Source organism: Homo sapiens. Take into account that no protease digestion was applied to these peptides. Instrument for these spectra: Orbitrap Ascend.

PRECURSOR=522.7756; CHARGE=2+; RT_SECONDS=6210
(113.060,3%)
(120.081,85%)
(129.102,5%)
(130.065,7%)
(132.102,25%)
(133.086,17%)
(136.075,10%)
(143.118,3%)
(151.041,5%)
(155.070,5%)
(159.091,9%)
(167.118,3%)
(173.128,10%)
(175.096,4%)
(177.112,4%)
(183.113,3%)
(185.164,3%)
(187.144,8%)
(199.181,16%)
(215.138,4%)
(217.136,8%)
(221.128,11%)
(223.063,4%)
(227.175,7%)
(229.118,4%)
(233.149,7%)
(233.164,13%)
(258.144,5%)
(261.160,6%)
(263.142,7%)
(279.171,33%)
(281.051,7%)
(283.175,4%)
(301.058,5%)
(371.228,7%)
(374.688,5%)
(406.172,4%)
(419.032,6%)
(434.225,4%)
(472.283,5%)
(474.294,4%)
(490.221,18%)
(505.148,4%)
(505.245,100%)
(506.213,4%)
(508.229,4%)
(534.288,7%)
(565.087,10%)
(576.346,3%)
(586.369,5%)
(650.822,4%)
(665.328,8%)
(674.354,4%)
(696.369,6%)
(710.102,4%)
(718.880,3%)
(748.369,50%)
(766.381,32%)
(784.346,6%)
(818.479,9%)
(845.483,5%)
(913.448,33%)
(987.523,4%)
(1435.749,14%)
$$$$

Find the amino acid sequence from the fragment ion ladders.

For precursor m/z 522.7756 and charge 2+: neutral mass 1043.537 Da.

b ladder, starting at 1.007 for a proton, read from the N-terminus:
b2 258.144: +257.137 = a gap that could be E + K, or R + T
b3 371.228: +113.084 = L/I
b4 534.288: +163.060 = Y
b5 665.328: +131.040 = M
b6 766.381: +101.053 = T
b7 913.448: +147.067 = F
Remainder from the last b ion to MH+ minus water: 113.09 = L/I

These singly charged ions give only part of the sequence: [257.137]LYMTFL. Read L as L or I.

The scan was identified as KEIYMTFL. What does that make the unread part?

KE accounts for the 257.137 gap (calc. 257.138).
Peptide mass: 1043.536 Da (calculated).

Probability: 0.99
Fragment ions:
imm(F) 120.081
y1 132.102
imm(Y) 136.075
b2 258.144
y2-18 261.160
y2 279.171
b3 371.228
b6-18^2 374.688
b4 534.288
b5 665.328
b6-18 748.369
b6 766.381
b7 913.448